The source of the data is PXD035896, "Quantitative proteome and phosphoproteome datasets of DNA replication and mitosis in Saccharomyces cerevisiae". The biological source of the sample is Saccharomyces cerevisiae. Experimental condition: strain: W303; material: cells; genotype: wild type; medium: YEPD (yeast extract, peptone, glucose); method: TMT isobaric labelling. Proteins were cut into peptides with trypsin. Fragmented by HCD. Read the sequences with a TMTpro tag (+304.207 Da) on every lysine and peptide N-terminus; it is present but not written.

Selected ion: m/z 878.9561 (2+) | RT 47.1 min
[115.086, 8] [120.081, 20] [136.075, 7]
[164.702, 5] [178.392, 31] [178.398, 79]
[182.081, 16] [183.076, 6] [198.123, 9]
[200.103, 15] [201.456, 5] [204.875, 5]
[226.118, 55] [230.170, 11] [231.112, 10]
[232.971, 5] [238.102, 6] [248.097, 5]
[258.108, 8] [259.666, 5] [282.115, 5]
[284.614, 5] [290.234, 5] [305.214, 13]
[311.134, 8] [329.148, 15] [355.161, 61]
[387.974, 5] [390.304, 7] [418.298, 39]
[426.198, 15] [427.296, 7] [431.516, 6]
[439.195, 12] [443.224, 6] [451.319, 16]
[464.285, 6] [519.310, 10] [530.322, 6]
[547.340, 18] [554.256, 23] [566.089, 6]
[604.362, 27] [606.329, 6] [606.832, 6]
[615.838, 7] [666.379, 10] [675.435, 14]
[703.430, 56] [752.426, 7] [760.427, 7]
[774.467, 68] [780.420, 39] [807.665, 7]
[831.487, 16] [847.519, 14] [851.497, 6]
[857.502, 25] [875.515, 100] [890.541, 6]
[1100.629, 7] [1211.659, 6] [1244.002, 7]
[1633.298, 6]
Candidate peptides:
#1 IEGVATPQEAQFY, probability 0.99
PTMs: only the fixed ones
Formula: C74[13C]7H122N16[15N]2O25
Explained intensity: 54%
Bond coverage: 9 of 12
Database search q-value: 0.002
Source protein: Large ribosomal subunit protein eL33B (RPL33B, P41056)
Taxon: Saccharomyces cerevisiae
Stretches of unproven order: P7-Q8, E9-Q11
Assignments: b6 875.515 | b5 774.467 | int. PQE 355.161 | b4 703.430 | b1 418.298 | b3 604.362 | b6-H2O 857.502 | int. PQEAQ 554.256 | imm. F 120.081 | b2 547.340 | y1 182.081 | int. PQEA 426.198 | y2 329.148 | a6 847.519 | a4 675.435 | intact tag 305.214 | y3-H2O 439.195 | a1 390.304 | imm. Y 136.075 | b8 1100.629 | b9-H2O 1211.659